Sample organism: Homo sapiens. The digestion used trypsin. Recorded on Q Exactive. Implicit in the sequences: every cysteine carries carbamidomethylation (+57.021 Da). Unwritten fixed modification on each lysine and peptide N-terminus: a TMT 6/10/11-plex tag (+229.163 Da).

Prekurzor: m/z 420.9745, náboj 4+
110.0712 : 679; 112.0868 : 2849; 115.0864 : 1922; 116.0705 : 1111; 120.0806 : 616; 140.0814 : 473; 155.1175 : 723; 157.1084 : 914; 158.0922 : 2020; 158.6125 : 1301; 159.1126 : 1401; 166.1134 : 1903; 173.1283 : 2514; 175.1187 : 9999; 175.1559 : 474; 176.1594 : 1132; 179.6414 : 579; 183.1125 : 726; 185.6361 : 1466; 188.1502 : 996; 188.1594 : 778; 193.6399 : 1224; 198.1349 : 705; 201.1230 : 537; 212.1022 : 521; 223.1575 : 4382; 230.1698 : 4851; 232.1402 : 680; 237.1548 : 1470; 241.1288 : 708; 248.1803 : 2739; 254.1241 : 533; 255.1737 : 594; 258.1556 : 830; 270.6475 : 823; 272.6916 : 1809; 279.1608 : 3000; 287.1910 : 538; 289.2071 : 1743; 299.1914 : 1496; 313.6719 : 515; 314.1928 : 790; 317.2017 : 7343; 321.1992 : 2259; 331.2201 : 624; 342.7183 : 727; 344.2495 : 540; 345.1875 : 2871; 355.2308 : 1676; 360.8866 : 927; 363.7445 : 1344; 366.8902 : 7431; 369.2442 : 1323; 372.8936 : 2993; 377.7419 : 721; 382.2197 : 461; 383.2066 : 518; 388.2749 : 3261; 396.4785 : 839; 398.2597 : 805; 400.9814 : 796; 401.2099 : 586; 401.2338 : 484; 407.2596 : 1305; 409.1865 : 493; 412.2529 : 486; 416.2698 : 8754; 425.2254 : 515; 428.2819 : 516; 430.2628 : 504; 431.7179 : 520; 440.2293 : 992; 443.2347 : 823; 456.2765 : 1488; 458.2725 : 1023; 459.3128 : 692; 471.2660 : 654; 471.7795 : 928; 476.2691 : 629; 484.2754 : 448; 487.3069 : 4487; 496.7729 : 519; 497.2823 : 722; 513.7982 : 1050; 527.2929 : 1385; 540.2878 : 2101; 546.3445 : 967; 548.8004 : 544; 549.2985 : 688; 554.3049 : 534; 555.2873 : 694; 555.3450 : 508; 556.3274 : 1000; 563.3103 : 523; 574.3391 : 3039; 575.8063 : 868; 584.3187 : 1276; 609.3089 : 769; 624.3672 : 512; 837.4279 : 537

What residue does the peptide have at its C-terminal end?
It is arginine (R).

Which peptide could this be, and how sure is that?
#1 SVASLNRS(+79.97)PERR (99%)

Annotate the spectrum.
175.1187 (y1+) | 331.2201 (y2+) | 166.1134 (y2++) | 279.1608 (y4++) | 317.2017 (b1+) | 416.2698 (b2+) | 487.3069 (b3+) | 574.3391 (b4+) | 157.1084 (y1-H2O+) | 158.0922 (y1-NH3+) | 314.1928 (y2-NH3+) | 443.2347 (y3-NH3+) | 540.2878 (y4-NH3+) | 270.6475 (y4-NH3++) | 313.6719 (y5-H3PO4++) | 548.8004 (y9-H3PO4++) | 584.3187 (y10-H3PO4++) | 398.2597 (b2-H2O+) | 556.3274 (b4-H2O+) | 513.7982 (b8-H3PO4++) | 289.2071 (a1+) | 388.2749 (a2+) | 459.3128 (a3+) | 546.3445 (a4+) | 396.4785 (p-H3PO4++++) | 471.2660 (int SLNR) | 112.0868 (immonium R-NH3) | 230.1698 (tag ion) | 549.2985 (y9-H3PO4++ M+1)